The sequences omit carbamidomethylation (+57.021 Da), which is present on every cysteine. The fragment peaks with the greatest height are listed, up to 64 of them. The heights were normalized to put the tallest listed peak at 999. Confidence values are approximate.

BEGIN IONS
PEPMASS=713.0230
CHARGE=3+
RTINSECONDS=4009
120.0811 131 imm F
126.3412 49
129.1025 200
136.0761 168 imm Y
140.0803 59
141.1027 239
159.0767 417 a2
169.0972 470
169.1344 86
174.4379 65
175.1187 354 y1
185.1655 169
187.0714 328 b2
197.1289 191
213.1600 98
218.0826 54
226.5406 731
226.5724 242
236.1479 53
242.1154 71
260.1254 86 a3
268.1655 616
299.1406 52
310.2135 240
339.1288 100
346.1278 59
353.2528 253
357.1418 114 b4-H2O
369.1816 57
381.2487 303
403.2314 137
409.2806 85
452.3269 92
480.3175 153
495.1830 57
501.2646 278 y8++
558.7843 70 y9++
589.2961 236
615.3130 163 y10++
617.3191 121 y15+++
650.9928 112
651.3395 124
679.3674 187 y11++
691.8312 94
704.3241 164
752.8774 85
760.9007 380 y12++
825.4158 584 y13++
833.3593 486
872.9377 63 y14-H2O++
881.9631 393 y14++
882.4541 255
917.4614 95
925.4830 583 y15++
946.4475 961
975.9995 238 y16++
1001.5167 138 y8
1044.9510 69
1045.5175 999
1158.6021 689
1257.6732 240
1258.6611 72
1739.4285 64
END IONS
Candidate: DATSLEYKLDSFSSVYRR - confident, 99%
Calculated monoisotopic mass: 2136.0487 Da; Mass error: -0.7 ppm; Share of listed intensity explained: 33%; Cleavages seen: 10 of 17; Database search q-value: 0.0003; Order not shown by the fragments: D1-A2, S11-R17

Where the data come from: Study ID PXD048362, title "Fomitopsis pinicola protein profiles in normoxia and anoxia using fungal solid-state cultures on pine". The sample material stems from Fomitopsis pinicola. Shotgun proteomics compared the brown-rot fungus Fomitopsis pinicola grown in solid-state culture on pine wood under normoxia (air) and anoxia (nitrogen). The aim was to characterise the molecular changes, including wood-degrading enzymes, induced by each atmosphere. enzyme=trypsin. Data were collected on Orbitrap Exploris 480.